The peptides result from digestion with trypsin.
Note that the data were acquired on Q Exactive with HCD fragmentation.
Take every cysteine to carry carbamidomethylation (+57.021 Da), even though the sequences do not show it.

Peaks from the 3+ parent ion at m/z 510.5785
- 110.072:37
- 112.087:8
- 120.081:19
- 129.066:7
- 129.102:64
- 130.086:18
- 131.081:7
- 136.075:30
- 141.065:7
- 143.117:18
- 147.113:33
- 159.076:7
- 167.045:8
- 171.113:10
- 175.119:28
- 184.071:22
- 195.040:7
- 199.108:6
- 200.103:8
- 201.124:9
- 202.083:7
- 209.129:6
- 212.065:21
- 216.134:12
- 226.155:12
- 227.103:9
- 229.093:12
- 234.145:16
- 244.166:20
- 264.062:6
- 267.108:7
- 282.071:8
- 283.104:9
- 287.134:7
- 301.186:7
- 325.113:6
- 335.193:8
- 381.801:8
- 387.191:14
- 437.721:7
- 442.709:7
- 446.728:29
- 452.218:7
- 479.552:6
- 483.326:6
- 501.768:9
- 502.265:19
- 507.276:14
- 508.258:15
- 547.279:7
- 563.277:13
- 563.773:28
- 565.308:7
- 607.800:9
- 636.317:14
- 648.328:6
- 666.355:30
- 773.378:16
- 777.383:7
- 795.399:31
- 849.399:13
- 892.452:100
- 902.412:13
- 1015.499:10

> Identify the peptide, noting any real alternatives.
NNSAQLEHEATTSK
Confidence in the match: almost certain, 99%

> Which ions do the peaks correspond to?
y1-18 129.10, immonium H 110.07, y1 147.11, y10-17^2 563.77, b2-17 212.07, y1-17 130.09, y2 234.15, y7 773.38, y9^2 508.26, y5 507.28, y6 636.32, y7^2 387.19, y8 902.41, y10-18^2 563.28, y2-18 216.13, b2 229.09, y9 1015.50, y11^2 607.80, y3 335.19, y8-18^2 442.71, int(SAQ) 287.13

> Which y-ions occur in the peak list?
y1, y2, y3, y5, y6, y7, y8, y9 and y11.

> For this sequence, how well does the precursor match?
The theoretical m/z is 510.5779, which gives an error of +1.2 ppm.